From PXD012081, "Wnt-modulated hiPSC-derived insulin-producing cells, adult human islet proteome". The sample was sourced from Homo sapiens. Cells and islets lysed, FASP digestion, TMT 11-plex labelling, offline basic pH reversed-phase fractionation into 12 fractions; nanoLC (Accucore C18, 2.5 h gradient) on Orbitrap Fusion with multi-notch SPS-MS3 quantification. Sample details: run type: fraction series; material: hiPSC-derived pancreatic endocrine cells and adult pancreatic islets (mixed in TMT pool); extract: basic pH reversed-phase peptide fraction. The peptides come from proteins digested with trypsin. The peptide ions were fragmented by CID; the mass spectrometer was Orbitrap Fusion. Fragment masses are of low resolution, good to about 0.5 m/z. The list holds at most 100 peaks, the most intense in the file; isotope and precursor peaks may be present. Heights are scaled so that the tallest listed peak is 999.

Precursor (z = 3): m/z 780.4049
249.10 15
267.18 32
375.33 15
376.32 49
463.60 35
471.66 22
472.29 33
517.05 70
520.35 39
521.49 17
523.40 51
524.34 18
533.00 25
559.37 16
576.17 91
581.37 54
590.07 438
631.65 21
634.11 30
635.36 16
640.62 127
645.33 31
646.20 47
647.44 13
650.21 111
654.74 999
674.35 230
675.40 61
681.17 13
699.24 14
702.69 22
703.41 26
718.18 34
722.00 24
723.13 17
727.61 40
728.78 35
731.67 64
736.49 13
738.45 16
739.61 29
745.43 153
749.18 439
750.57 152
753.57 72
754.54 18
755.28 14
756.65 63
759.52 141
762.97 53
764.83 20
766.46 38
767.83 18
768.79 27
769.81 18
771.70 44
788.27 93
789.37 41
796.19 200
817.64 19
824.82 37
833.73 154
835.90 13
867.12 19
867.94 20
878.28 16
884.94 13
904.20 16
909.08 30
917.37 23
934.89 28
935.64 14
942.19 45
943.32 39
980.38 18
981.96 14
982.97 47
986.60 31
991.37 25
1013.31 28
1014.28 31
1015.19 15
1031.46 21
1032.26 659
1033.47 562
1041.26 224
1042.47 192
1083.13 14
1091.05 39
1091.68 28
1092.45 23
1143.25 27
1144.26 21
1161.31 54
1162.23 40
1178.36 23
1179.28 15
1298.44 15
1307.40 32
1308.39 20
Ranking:
- (tmt)-ELSDNPGVHEPGEPEFK(tmt) (prob. 0.50)
- (tmt)-EISDNPGVHEPGEPEFK(tmt) (prob. 0.50)
Measured neutral mass: 2338.193 Da
Matched peaks, taking the likeliest candidate: 590.07 b9++, 634.11 y3-H2O, 640.62 y9-H2O++, 650.21 y9++, 654.74 b10++, 674.35 b4, 675.40 b4 isotope, 702.69 b11++, 727.61 y11++, 749.18 y4, 788.27 b5, 789.37 b5 isotope, 796.19 b13++, 833.73 y13++, 942.19 b7, 1014.28 y7-H2O, 1015.19 y7-H2O isotope, 1032.26 y7, 1041.26 b8, 1178.36 b9, 1179.28 b9 isotope, 1307.40 b10, 1308.39 b10 isotope